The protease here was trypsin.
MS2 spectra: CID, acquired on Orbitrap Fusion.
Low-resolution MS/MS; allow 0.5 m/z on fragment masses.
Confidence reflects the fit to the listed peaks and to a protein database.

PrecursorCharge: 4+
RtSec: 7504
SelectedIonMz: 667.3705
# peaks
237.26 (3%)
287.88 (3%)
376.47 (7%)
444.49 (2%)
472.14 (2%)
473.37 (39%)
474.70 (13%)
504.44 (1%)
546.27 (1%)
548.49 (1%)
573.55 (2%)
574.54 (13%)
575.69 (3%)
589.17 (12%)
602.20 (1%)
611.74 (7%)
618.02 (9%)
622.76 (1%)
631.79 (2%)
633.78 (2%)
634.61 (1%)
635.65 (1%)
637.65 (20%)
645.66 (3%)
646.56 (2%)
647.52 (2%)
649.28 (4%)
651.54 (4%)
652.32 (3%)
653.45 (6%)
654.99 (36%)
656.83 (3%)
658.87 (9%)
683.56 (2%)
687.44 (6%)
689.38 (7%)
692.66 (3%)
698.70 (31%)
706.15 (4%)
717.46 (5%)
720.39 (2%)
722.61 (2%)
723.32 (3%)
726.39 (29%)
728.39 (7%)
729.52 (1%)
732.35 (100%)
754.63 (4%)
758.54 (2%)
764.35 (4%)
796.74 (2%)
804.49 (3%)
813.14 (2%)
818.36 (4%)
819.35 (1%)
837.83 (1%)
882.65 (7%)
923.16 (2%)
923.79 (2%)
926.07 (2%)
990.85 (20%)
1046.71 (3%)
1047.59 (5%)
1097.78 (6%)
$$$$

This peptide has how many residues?
Peptide length = 19 residues.

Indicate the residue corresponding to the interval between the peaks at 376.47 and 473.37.
The separation is 96.90, consistent with proline (P) at residue mass 97.05.

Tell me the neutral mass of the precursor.
Neutral mass = 4 × (m/z − 1.00728) = 2665.453 Da.

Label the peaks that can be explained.
  376.47 y1 +K[TMT6plex]
  473.37 y2 +P
  237.26 y2(2+)
  574.54 y3 +T
  287.88 y3(2+)
  687.44 y4 +I
  754.63 b11(2+)
  882.65 b13(2+) +QQ
  926.07 b14(2+) +S
  618.02 b14(3+)
  990.85 b15(2+) +E
  698.70 b16(3+) +I
  1097.78 b17(2+) +T
  732.35 b17(3+)
  654.99 b15-18(3+)
  726.39 b17-18(3+)
  575.69 y3 iso1

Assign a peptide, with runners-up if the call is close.
1) [TMT6plex]-VTHLFDVHSLEQQSEITPK[TMT6plex] (prob. 99%)

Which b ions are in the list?
b11, b13, b14, b15, b16 and b17.

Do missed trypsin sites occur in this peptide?
None.

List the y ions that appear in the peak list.
y1, y2, y3 and y4.